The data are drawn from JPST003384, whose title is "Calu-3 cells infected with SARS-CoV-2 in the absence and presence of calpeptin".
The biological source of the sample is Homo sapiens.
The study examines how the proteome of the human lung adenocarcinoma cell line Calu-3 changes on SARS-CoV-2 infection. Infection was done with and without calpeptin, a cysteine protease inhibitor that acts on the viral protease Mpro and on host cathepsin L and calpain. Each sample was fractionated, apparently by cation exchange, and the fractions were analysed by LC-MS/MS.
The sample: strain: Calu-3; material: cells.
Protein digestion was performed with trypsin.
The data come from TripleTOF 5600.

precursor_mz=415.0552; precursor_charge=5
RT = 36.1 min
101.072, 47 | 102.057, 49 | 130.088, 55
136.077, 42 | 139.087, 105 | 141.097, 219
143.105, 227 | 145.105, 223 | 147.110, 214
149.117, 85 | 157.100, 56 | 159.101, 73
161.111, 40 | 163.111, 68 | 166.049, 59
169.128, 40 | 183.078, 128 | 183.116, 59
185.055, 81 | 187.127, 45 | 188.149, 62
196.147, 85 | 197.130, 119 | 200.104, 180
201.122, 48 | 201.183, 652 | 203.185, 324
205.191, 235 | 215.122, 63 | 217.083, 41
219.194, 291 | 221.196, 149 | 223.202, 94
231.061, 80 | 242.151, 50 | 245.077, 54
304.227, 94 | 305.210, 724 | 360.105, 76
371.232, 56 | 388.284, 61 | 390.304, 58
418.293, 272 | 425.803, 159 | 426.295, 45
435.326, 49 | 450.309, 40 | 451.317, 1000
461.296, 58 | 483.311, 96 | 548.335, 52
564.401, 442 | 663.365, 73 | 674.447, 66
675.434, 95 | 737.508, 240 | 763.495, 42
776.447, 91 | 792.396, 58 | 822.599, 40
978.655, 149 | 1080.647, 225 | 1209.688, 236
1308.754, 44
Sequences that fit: {"[+304.2054]-LK[+304.2054]DDEVAQLK[+304.2054]": "99%"}
PTMs: an iTRAQ 8-plex tag on the N-terminus, an iTRAQ 8-plex tag on K2 and an iTRAQ 8-plex tag on K10
Elemental formula: C71[13C]21H159N22[15N]3O27
Theoretical neutral mass: 2070.2453 Da
Precursor error: -2.7 ppm
Backbone bonds with an ion: 8 of 9
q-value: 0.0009
Source protein: L-lactate dehydrogenase B chain (LDHB, P07195)
Species: Homo sapiens
Precursor neutral mass: 2070.240 Da
Peak annotations: Q immonium 101.072, cleaved tag 305.210, internal DDE 360.105, a1 390.304, b1 418.293, b2++ 425.803, y1 451.317, b3++ 483.311, y2 564.401, y3-H2O 674.447, y3-NH3 675.434, y4 763.495, internal K[+304.2054]DDE 792.396, a2 822.599, b4 1080.647, b5 1209.688, b6 1308.754